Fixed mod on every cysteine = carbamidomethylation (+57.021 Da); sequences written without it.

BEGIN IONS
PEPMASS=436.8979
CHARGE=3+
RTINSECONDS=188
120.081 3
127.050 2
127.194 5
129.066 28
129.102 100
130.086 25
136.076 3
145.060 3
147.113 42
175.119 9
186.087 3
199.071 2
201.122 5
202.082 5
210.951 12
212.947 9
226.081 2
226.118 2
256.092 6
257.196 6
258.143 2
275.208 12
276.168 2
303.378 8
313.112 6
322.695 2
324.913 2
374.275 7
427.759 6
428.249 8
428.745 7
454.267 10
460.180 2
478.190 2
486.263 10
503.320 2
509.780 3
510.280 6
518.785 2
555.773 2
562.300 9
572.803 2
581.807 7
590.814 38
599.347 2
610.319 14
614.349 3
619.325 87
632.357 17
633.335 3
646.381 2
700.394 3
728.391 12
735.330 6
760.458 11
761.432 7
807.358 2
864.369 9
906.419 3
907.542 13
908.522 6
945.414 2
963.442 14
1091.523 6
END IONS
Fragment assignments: 147.113 = y1 | 275.208 = y2 | 374.275 = y3 | 503.320 = y4 | 632.357 = y5 | 760.458 = y6 | 454.267 = y7^2 | 518.785 = y8^2 | 562.300 = y9^2 | 590.814 = y10^2 | 619.325 = y11^2 | 129.066 = b2 | 186.087 = b3 | 129.102 = y1-H2O | 130.086 = y1-NH3 | 257.196 = y2-H2O | 614.349 = y5-H2O | 509.780 = y8-H2O^2 | 581.807 = y10-H2O^2 | 610.319 = y11-H2O^2 | 127.050 = int(GS-H2O) | 145.060 = int(GS) | 202.082 = int(GGS) | 258.143 = int(KE) | 276.168 = int(FK) | 120.081 = Imm-F
Putative peptide: AGGSEFKEEVKK, 0.99
PTMs: none
Molecular formula: C57H93N15O20
Cleavages seen: 11 of 11
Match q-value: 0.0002
Precursor neutral mass: 1307.672 Da
Order taken from the database: none

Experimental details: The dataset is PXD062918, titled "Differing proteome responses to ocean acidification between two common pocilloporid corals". Origin (species): Stylophora pistillata. Sample details: material: whole body tissue; treatment: seawater pCO2 ~480 ppm (control); time: 62 days; medium: seawater at 28 C; method: Q Exactive HF, label-free. Peptides were produced with trypsin as the protease. Fragmentation type: HCD.